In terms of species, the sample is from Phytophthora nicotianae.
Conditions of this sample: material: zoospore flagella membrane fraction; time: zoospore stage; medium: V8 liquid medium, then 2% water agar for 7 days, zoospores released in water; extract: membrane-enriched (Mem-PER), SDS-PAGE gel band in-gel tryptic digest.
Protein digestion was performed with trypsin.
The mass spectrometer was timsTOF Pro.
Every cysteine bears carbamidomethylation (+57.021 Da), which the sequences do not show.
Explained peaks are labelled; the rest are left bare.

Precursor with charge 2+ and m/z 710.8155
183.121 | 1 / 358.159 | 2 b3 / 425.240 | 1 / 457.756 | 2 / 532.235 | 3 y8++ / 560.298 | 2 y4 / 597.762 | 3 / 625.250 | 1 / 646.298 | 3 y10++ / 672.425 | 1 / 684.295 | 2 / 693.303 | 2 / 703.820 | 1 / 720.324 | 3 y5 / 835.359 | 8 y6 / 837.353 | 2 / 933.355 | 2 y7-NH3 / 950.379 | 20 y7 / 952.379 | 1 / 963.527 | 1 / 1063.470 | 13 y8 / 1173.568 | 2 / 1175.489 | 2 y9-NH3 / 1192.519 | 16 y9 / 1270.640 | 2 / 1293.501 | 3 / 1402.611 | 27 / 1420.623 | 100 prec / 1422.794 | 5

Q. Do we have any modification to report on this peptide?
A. No, nothing to report.

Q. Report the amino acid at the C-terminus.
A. It is arginine (R).

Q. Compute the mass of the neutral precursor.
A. 1419.616 Da; that is (m/z − 1.00728) times 2.

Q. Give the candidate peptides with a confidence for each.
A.
1. EVEIDDCTFHR [99%]